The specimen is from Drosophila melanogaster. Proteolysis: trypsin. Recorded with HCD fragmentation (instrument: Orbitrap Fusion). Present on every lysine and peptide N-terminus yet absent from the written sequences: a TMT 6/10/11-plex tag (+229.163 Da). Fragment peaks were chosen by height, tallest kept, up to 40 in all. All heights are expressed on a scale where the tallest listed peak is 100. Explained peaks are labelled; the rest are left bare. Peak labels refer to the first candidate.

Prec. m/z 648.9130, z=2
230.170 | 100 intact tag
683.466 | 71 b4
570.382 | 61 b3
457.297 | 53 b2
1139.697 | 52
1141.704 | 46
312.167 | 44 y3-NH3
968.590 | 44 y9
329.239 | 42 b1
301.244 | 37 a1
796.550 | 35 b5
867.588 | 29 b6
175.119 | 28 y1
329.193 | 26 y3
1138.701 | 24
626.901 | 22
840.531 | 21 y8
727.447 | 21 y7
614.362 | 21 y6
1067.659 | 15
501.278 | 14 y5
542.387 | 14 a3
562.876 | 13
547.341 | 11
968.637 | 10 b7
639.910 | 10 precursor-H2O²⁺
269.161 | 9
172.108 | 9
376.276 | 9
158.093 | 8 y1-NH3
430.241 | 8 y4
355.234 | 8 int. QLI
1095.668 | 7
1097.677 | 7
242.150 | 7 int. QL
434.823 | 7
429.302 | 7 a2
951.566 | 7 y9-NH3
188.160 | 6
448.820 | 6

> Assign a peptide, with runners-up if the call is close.
VQLIIATPGR (99%)

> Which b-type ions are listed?
b1, b2, b3, b4, b5, b6 and b7.

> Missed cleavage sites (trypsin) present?
None were missed.

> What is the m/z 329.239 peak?
m/z 329.239 is identified as b1, representing the first residue (V), charge 1+.